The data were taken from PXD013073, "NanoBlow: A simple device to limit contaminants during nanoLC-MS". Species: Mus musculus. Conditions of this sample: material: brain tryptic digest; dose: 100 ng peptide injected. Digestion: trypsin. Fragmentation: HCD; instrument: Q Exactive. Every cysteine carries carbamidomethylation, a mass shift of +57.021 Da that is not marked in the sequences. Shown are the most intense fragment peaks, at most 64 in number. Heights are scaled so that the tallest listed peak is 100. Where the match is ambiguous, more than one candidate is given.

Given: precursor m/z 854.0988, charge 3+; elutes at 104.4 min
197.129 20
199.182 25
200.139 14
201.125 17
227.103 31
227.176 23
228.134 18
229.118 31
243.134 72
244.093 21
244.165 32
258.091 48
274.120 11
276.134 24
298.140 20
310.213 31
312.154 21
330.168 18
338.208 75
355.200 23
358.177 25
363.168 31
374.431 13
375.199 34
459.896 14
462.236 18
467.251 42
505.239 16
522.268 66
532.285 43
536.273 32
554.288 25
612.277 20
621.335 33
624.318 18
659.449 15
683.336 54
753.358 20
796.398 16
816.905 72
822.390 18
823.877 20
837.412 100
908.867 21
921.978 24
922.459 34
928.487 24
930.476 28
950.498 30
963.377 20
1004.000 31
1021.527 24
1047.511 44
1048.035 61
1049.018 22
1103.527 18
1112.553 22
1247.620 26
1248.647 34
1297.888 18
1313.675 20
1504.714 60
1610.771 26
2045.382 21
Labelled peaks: a2 = 197.13, internal-LL-CO = 199.18, internal-QV-CO = 200.14, internal-IS = 201.13, internal-PE = 227.10, internal-LL = 227.18, internal-QV = 228.13, internal-EV = 229.12, internal-LE = 243.13, internal-PC = 258.09, internal-FQ = 276.13, internal-PEA = 298.14, a3 = 310.21, internal-LES-H2O = 312.15, internal-LES = 330.17, b3 = 338.21, y3-NH3 = 358.18, internal-SFQ = 363.17, y3 = 375.20, internal-SFQV = 462.24, b4 = 467.25, y4-NH3 = 505.24, y4 = 522.27, b5-H2O = 536.27, b5 = 554.29, y5 = 621.34, y11++ = 624.32, b6-H2O = 683.34, y14++ = 816.91, y7 = 837.41, b8 = 928.49, y16++ = 930.48, y8 = 950.50, y17++ = 1004.00, y9 = 1021.53, y18++ = 1047.51, y19-NH3++ = 1103.53, y11 = 1247.62, b11 = 1313.68, y13 = 1504.71, b14 = 1610.77
Best match: (-17.03)-QLLESFQVKPCPEAISEVFNNK (prob. 0.99)
Modified residues: cyclisation to pyroglutamate on the N-terminus
Formula: C115H178N28O36S
Calculated mass: 2559.2679 Da
Precursor error: +2.6 ppm
Bonds covered: 13 of 21
From protein: CD9 antigen (Cd9, P40240)
Protein positions: 169-190
Order taken from the database: Q1-L3, Q7-V8, P10-C11, P12-E13, S16-E17, N20-K22